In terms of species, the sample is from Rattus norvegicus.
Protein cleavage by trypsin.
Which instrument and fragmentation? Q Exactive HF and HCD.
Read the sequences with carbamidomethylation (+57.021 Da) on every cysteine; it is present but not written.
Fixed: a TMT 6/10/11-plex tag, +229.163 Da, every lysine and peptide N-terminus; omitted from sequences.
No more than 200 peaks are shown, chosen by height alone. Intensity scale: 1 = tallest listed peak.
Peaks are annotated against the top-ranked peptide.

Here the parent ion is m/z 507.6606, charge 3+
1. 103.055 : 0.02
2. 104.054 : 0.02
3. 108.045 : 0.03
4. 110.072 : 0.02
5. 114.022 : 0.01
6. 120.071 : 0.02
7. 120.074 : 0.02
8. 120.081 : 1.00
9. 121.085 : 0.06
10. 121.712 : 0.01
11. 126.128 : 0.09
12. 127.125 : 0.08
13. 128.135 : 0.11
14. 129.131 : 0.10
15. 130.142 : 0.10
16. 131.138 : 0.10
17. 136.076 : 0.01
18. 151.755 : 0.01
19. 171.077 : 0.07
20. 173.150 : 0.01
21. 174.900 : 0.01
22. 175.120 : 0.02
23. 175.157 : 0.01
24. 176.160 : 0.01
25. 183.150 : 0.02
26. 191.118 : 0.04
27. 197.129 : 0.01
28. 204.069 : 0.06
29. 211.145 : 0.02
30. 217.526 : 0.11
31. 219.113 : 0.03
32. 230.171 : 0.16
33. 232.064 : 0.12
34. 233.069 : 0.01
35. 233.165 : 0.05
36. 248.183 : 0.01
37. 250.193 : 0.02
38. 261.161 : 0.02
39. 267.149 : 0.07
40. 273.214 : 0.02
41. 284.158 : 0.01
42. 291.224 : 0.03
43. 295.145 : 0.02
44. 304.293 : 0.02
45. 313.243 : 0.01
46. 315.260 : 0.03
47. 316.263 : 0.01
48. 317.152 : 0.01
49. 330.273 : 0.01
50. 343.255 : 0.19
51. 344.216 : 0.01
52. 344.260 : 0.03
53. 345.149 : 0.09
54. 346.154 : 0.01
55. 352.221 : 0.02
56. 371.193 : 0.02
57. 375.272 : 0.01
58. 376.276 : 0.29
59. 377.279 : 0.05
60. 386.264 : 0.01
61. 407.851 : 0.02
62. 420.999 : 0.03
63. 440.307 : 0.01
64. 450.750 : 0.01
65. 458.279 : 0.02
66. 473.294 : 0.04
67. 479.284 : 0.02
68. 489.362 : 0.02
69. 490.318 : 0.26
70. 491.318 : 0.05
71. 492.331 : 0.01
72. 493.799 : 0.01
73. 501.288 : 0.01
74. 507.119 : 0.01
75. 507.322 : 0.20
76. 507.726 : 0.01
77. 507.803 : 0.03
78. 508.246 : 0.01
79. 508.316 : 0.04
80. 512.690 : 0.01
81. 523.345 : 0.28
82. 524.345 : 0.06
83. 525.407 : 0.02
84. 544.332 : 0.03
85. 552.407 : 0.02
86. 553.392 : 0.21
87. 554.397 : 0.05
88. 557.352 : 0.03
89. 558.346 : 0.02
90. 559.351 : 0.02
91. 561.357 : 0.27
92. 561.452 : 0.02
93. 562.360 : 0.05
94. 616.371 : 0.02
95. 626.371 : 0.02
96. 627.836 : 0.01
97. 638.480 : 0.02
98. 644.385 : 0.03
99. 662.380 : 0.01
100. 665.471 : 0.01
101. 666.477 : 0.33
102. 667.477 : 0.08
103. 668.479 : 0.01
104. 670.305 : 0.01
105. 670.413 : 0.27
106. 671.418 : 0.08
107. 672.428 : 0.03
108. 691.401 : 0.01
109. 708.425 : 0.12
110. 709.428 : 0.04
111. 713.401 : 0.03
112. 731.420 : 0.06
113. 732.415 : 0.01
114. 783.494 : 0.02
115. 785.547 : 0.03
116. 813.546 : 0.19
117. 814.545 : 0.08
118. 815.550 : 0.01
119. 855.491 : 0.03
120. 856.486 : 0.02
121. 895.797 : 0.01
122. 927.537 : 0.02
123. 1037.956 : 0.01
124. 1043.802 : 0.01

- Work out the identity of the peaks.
  120.081 (imm F), 121.085 (imm F 13C), 126.128 (reporter ion), 127.125 (reporter ion), 128.135 (reporter ion), 129.131 (reporter ion), 130.142 (reporter ion), 131.138 (reporter ion), 183.150 (internal PI-CO), 191.118 (internal FA-CO), 211.145 (internal PI), 219.113 (internal FA), 230.171 (whole tag), 233.165 (internal LF-CO), 261.161 (internal LF), 267.149 (internal FF-CO), 295.145 (internal FF), 315.260 (a1), 316.263 (a1 13C), 343.255 (b1), 344.260 (b1 13C), 376.276 (y1), 377.279 (y1 13C), 440.307 (b2), 473.294 (y2-NH3), 490.318 (y2), 491.318 (y2 13C), 544.332 (y3-NH3), 553.392 (b3), 554.397 (b3 13C), 561.357 (y3), 562.360 (y3 13C), 638.480 (a4), 666.477 (b4), 667.477 (b4 13C), 668.479 (b4 13C2), 691.401 (y4-NH3), 708.425 (y4), 709.428 (y4 13C), 785.547 (a5), 813.546 (b5), 814.545 (b5 13C), 815.550 (b5 13C2), 855.491 (y5)

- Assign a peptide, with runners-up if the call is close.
  - IPILFFANK, 0.99

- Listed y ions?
  y1, y2, y3, y4 and y5.

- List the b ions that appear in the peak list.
  b1, b2, b3, b4 and b5.